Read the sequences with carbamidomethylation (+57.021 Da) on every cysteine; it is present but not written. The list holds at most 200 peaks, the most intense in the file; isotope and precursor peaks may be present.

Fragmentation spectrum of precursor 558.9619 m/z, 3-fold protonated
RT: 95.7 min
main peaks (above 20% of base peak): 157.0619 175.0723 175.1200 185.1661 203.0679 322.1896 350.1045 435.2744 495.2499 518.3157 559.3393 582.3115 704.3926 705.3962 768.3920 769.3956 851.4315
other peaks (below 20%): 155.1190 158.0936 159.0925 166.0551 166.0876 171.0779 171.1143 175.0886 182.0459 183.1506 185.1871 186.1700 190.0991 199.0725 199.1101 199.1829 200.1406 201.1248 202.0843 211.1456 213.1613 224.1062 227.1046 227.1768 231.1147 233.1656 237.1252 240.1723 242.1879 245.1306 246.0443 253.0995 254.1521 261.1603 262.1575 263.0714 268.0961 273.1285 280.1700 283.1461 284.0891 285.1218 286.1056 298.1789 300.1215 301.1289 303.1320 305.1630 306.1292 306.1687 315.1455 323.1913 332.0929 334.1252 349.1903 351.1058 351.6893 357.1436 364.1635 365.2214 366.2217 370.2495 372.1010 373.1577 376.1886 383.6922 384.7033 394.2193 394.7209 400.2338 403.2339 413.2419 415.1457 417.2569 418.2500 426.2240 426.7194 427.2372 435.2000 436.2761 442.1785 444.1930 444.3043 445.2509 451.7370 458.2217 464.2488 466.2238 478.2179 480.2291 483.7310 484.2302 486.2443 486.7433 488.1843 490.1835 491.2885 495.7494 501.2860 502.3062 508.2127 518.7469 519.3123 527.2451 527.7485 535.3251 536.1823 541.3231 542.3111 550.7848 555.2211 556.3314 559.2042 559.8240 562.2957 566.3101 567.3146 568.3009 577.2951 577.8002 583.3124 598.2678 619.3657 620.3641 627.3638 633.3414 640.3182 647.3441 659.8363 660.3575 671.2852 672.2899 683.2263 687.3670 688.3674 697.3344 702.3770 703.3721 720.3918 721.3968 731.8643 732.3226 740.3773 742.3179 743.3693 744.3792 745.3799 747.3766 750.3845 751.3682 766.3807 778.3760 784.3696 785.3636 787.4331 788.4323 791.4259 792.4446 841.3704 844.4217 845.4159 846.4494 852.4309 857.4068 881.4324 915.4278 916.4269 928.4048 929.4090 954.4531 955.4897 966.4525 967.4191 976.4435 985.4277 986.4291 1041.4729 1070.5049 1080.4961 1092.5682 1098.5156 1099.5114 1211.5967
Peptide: VIGSPEHYAWGIKAF
Confidence: 90%
PTMs: none | Molecular formula: C81H115N19O20 | Calculated mass: 1673.8566 Da | Share of listed intensity explained: 11% | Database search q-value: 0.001 | Measured neutral mass: 1673.864 Da
Ion assignments:
mz,ion
185.17,a2
213.16,b2
365.22,y3
159.09,immonium W
186.17,a2 M+1
166.09,y1
237.13,y2
659.84,y11 2+
792.44,y7
731.86,y13 2+
535.33,y5
242.19,a3
1092.57,y9
366.22,y3 M+1
351.69,b7-H2O 2+
Another precursor seems to contribute: SDM(+15.99)WM(+15.99)IFR, 2+, precursor 559.25. Ions: y1 175.12, b2 203.07, y2 322.19, b3 350.10, y3 435.27, b4 536.18, y4 582.31, y5 768.39, y6 915.43

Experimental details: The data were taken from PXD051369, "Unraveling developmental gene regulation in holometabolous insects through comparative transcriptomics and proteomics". The sample was prepared from Bombyx mori. Peptides were produced with trypsin as the protease. Spectra were acquired by HCD fragmentation; the instrument was Orbitrap Exploris 480.